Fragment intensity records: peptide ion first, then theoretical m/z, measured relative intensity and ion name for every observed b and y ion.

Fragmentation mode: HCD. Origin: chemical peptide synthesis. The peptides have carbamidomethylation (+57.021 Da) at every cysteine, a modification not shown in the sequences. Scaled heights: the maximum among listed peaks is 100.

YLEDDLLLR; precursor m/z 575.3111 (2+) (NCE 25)
<peaks>
• picco 175.119: 3 "y1"
• picco 277.155: 33 "b2"
• picco 288.203: 5 "y2"
• picco 401.287: 5 "y3"
• picco 406.197: 4 "b3"
• picco 437.237: 1 "y7(2+)"
• picco 493.779: 6 "y8(2+)"
• picco 514.371: 5 "y4"
• picco 521.224: 2 "b4"
• picco 629.398: 7 "y5"
• picco 636.251: 1 "b5"
• picco 744.425: 22 "y6"
• picco 873.468: 100 "y7"
• picco 986.552: 15 "y8"
</peaks>

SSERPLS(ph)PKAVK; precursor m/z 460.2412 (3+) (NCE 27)
<peaks>
• picco 147.113: 53 "y1"
• picco 159.113: 16 "y3(2+)"
• picco 175.071: 46 "b2"
• picco 230.611: 5 "b4(2+)"
• picco 246.181: 7 "y2"
• picco 271.687: 100 "y5(2+)"
• picco 279.138: 7 "b5(2+)"
• picco 304.114: 5 "b3"
• picco 317.218: 22 "y3"
• picco 445.313: 7 "y4"
• picco 531.753: 8 "b9(2+)"
• picco 538.305: 18 "y9(2+)"
• picco 542.366: 17 "y5"
• picco 567.271: 22 "b10(2+)"
• picco 602.826: 64 "y10(2+)"
• picco 616.805: 27 "b11(2+)"
• picco 646.342: 55 "y11(2+)"
• picco 670.352: 10 "b6"
• picco 919.501: 4 "y8"
</peaks>

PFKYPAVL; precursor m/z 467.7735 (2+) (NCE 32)
<peaks>
• picco 132.102: 100 "y1"
• picco 231.170: 57 "y2"
• picco 245.128: 39 "b2"
• picco 352.692: 59 "b6(2+)"
• picco 373.223: 39 "b3"
• picco 399.260: 35 "y4"
• picco 402.226: 24 "b7(2+)"
• picco 536.287: 65 "b4"
• picco 562.324: 17 "y5"
• picco 690.419: 18 "y6"
• picco 704.377: 95 "b6"
• picco 803.445: 37 "b7"
</peaks>

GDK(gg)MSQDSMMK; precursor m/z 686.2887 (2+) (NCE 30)
<peaks>
• picco 147.113: 19 "y1"
• picco 173.056: 1 "b2"
• picco 278.153: 19 "y2"
• picco 409.194: 9 "y3"
• picco 415.194: 39 "b3"
• picco 496.226: 19 "y4"
• picco 546.234: 17 "b4"
• picco 600.265: 35 "y9(2+)"
• picco 611.253: 20 "y5"
• picco 633.266: 4 "b5"
• picco 657.778: 15 "y10(2+)"
• picco 739.311: 13 "y6"
• picco 826.343: 100 "y7"
• picco 876.352: 3 "b7"
• picco 957.384: 81 "y8"
• picco 963.384: 4 "b8"
• picco 1094.424: 4 "b9"
• picco 1199.522: 3 "y9"
• picco 1225.465: 3 "b10"
</peaks>

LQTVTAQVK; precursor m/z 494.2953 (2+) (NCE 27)
<peaks>
• picco 147.113: 4 "y1"
• picco 242.150: 61 "b2"
• picco 246.181: 4 "y2"
• picco 323.200: 1 "y6(2+)"
• picco 343.198: 10 "b3"
• picco 374.240: 4 "y3"
• picco 437.753: 5 "y8(2+)"
• picco 445.277: 8 "y4"
• picco 546.325: 26 "y5"
• picco 645.393: 18 "y6"
• picco 746.441: 100 "y7"
• picco 874.499: 3 "y8"
</peaks>

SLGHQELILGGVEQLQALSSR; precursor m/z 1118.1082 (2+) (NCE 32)
<peaks>
• picco 175.119: 14 "y1"
• picco 262.151: 5 "y2"
• picco 349.183: 16 "y3"
• picco 395.204: 33 "b4"
• picco 462.267: 12 "y4"
• picco 523.262: 36 "b5"
• picco 533.304: 16 "y5"
• picco 652.305: 49 "b6"
• picco 661.363: 14 "y6"
• picco 765.389: 57 "b7"
• picco 774.447: 11 "y7"
• picco 878.473: 49 "b8"
• picco 902.505: 15 "y8"
• picco 989.539: 7 "y18(2+)"
• picco 991.557: 23 "b9"
• picco 1018.050: 3 "y19(2+)"
• picco 1031.548: 18 "y9"
• picco 1048.579: 6 "b10"
• picco 1105.600: 4 "b11"
• picco 1130.616: 7 "y10"
• picco 1187.638: 26 "y11"
• picco 1204.668: 5 "b12"
• picco 1244.659: 100 "y12"
• picco 1333.711: 2 "b13"
• picco 1357.743: 89 "y13"
• picco 1461.770: 2 "b14"
• picco 1470.828: 40 "y14"
• picco 1574.854: 2 "b15"
• picco 1583.911: 21 "y15"
• picco 1712.954: 21 "y16"
• picco 1841.013: 12 "y17"
</peaks>

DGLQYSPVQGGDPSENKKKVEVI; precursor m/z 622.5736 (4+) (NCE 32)
<peaks>
• picco 132.102: 16 "y1"
• picco 173.056: 5 "b2"
• picco 231.170: 8 "y2"
• picco 286.140: 19 "b3"
• picco 360.213: 1 "y3"
• picco 414.198: 14 "b4"
• picco 424.250: 6 "y11(3+)"
• picco 479.308: 1 "y8(2+)"
• picco 543.293: 2 "y15(3+)"
• picco 577.262: 10 "b5"
• picco 587.376: 6 "y5"
• picco 608.667: 14 "y17(3+)"
• picco 635.872: 100 "y11(2+)"
• picco 637.678: 6 "y18(3+)"
• picco 664.294: 28 "b6"
• picco 693.385: 5 "y12(2+)"
• picco 715.471: 4 "y6"
• picco 721.896: 11 "y13(2+)"
• picco 750.407: 68 "y14(2+)"
• picco 761.346: 14 "b7"
• picco 814.436: 29 "y15(2+)"
• picco 843.566: 1 "y7"
• picco 860.415: 5 "b8"
• picco 863.970: 5 "y16(2+)"
• picco 912.497: 6 "y17(2+)"
• picco 956.013: 2 "y18(2+)"
• picco 957.609: 2 "y8"
• picco 1173.684: 1 "y10"
• picco 1270.737: 4 "y11"
</peaks>

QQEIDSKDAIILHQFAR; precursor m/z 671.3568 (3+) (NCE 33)
<peaks>
• picco 175.119: 16 "y1"
• picco 246.156: 5 "y2"
• picco 257.124: 7 "b2"
• picco 329.675: 28 "y5(2+)"
• picco 386.167: 4 "b3"
• picco 386.217: 15 "y6(2+)"
• picco 393.224: 15 "y3"
• picco 442.759: 14 "y7(2+)"
• picco 499.301: 3 "y8(2+)"
• picco 521.283: 42 "y4"
• picco 534.819: 8 "y9(2+)"
• picco 592.333: 9 "y10(2+)"
• picco 656.380: 6 "y11(2+)"
• picco 658.342: 100 "y5"
• picco 699.896: 27 "y12(2+)"
• picco 757.410: 31 "y13(2+)"
• picco 771.426: 84 "y6"
• picco 813.952: 11 "y14(2+)"
• picco 878.473: 21 "y15(2+)"
• picco 884.510: 67 "y7"
• picco 1015.469: 2 "b9"
• picco 1068.631: 15 "y9"
• picco 1183.658: 14 "y10"
</peaks>